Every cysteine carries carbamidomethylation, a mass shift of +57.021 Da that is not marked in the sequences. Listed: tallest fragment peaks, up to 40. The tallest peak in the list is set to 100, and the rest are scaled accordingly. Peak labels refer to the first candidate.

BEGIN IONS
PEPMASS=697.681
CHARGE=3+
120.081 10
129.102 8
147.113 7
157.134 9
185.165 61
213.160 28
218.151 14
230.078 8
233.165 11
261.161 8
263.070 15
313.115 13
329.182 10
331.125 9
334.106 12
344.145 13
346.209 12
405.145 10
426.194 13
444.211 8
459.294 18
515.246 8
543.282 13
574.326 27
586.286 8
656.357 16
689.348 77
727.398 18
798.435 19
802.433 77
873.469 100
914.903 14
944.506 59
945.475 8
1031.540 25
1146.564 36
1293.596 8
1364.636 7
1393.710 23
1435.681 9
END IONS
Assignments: y1 147.113, y2 218.151, y3 346.209, y4 459.294, y5 574.326, y6 689.348, y7 802.433, y8 873.469, y9 944.506, y10 1031.540, y11 1146.564, y12 1293.596, y13 1364.636, y14 1435.681, b2 213.160, b5 543.282, b6 656.357, b7 727.398, b8 798.435, b9 945.475, y1-H2O 129.102, y3-NH3 329.182, a2 185.165, internal ND 230.078, internal M[Oxidation]D 263.070, internal NDT-H2O 313.115, internal NDT 331.125, internal AM[Oxidation]D 334.106, internal LDD 344.145, internal AAM[Oxidation]D 405.145, internal INDT 444.211
Leading candidate: VINDTLAAM[Oxidation]DSAALDDLQAK (0.99)
PTMs: oxidation on M9; Matched intensity: 88%; Cleavages seen: 16 of 19; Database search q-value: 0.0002; Taxon: Trichoplusia ni; Measured neutral mass: 2090.021 Da; Order not shown by the fragments: V1-I2, N3-T5

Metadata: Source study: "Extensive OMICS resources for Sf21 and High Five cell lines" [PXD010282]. Species listed for the study: Spodoptera frugiperda and Trichoplusia ni. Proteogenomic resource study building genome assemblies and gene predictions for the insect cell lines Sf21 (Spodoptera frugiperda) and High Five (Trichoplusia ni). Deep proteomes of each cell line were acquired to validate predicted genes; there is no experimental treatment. Cleavage enzyme: trypsin. Processing: isotope clusters collapsed and converted to charge 1; other peaks left as measured.